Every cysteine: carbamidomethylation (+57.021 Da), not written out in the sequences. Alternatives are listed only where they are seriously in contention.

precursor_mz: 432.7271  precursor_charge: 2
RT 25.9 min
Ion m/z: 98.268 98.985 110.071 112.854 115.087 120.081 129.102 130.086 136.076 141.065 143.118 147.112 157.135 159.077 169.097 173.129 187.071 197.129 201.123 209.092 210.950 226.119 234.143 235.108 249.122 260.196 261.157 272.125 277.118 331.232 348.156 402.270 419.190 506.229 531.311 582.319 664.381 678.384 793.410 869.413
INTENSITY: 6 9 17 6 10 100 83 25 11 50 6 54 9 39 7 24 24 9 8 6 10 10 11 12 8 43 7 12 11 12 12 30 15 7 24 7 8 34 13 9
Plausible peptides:
  ADFEAALK	99%
Mods: none
Formula: C39H61N9O13
Calculated monoisotopic mass: 863.4389 Da
Mass error: +0.9 ppm
Neutral mass: 863.440 Da
Residues whose order the peaks leave open: none
Identified fragments: Imm-F 120.081 | y1-H2O 129.102 | y1 147.112 | y2 260.196 | a2 159.077 | y6 678.384 | y4 402.270 | y1-NH3 130.086 | b2 187.071 | y5 531.311 | int FEAA 419.190 | y7 793.410 | y3 331.232 | int EAA 272.125 | int FEA 348.156 | int FE 277.118 | int FE-CO 249.122

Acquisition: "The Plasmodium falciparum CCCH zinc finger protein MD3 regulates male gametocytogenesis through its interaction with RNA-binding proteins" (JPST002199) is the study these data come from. Sample conditions: organism: Plasmodium falciparum. The peptides result from digestion with trypsin. MS2 fragmentation method: HCD.